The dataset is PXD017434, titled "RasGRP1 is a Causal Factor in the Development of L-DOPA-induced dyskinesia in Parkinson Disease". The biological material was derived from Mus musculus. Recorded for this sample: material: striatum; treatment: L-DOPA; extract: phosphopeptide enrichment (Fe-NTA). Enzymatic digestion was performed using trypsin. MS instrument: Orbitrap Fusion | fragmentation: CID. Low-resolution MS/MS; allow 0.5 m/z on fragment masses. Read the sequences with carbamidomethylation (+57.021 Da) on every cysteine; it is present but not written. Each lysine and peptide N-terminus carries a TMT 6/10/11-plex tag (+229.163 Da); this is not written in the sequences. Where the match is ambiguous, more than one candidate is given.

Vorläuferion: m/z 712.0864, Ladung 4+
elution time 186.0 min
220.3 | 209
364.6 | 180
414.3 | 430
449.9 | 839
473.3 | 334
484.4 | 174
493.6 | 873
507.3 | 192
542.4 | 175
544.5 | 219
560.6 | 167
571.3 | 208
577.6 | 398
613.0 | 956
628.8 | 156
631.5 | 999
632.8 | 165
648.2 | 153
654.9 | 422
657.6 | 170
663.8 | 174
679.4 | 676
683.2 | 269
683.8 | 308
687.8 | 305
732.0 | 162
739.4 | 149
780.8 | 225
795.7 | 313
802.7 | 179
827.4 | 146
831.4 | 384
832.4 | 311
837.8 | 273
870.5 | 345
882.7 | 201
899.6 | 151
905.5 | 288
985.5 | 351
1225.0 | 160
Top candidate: ASTAAPVASPAAPS[Phospho]PGSSGGGGFFSSLSN
Confidence in the match: tentative
Alternatives: ASTAAPVASPAAPSPGSS[Phospho]GGGGFFSSLSN [speculative]; ASTAAPVASPAAPSPGS[Phospho]SGGGGFFSSLSN [speculative]; ASTAAPVASPAAPSPGSSGGGGFFS[Phospho]SLSN [speculative]
Positional isomers that this scan does not fully resolve.
What each peak is under the best match: 220.3 (y2), 507.3 (y5), 560.6 (b4), 631.5 (b5), 827.4 (b7), 542.4 (b4-H2O), 985.5 (b9 or b21-H2O 2+), 687.8 (precursor-H3PO4 4+)